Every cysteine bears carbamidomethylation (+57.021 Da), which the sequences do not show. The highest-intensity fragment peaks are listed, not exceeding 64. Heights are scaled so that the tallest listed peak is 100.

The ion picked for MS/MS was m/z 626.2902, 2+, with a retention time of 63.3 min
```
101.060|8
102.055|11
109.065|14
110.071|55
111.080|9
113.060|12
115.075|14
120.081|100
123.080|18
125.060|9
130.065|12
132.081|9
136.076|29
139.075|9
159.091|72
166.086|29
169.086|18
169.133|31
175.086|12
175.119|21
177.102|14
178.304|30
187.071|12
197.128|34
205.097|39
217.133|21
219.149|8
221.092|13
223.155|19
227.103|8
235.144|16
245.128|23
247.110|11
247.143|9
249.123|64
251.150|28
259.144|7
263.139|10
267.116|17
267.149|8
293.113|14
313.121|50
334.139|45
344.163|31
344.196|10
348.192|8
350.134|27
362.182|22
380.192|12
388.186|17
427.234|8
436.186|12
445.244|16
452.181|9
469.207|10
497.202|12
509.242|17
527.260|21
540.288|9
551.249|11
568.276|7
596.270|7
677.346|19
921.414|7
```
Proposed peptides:
1. FGEYVFPVM(ox)F (confidence 99%)
PTMs: oxidation on M9
Chemical formula: C63H82N10O15S
Calculated monoisotopic mass: 1250.5682 Da
Mass error: -1.9 ppm
Cleavages seen: 7 of 9
Species: Scylla paramamosain
Cleavage: one end was not made by the enzyme
Peaks accounted for: 166.086 [y(1)] | 313.121 [y(2)] | 509.242 [y(4)] | 205.097 [b(2)] | 334.139 [b(3)] | 497.202 [b(4)] | 596.270 [b(5)] | 249.123 [y(2)-CH4SO] | 348.192 [y(3)-CH4SO] | 445.244 [y(4)-CH4SO] | 177.102 [a(2)] | 469.207 [a(4)] | 568.276 [a(5)] | 344.163 [internal-PVM(ox)] | 344.196 [internal-VFP] | 350.134 [internal-GEY] | 102.055 [immonium E] | 120.081 [immonium F] | 136.076 [immonium Y]

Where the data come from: Sample origin: Scylla paramamosain. Enzyme used for proteolysis: trypsin. Measured on Orbitrap Fusion Lumos (HCD).